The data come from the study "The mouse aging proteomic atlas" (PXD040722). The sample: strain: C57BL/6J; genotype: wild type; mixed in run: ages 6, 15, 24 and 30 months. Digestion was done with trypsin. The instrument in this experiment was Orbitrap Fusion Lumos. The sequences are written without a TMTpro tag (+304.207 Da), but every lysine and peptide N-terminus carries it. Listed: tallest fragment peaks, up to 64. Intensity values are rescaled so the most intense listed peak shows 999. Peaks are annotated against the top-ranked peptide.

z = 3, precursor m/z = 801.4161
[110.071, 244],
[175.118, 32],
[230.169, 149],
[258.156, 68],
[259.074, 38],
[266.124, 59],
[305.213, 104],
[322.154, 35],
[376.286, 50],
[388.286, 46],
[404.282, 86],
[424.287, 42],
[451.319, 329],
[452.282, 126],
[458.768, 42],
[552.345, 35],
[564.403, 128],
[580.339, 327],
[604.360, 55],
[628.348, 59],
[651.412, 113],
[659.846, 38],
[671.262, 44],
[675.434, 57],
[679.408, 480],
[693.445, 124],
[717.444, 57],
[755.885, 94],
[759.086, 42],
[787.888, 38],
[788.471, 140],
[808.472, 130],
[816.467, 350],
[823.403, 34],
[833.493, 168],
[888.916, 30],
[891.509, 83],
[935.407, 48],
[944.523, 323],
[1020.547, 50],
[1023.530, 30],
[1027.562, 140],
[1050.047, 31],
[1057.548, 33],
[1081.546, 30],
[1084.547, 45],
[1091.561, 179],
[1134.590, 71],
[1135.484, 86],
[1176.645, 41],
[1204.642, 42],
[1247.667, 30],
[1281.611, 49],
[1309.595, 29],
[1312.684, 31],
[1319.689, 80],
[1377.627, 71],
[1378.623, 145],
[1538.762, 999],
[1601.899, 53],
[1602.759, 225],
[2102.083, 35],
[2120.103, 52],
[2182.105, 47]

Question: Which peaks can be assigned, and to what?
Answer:
451.319,y1
564.403,y2
693.445,y3
808.472,y4
1084.547,y6
452.282,b1
580.339,b2
679.408,b3
816.467,b4
944.523,b5
1091.561,b6
1204.642,b7
659.846,b8^2
675.434,y3-H2O
891.509,y5-CH4SO
1020.547,y6-CH4SO
1134.590,y7-CH4SO
1027.562,b6-CH4SO
424.287,a1
552.345,a2
651.412,a3
788.471,a4
1176.645,a7
266.124,int HQ
110.071,imm. H
305.213,tag ion

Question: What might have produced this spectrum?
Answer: FQVHQM(ox)LNEM(ox)DELK
Certainty: 0.99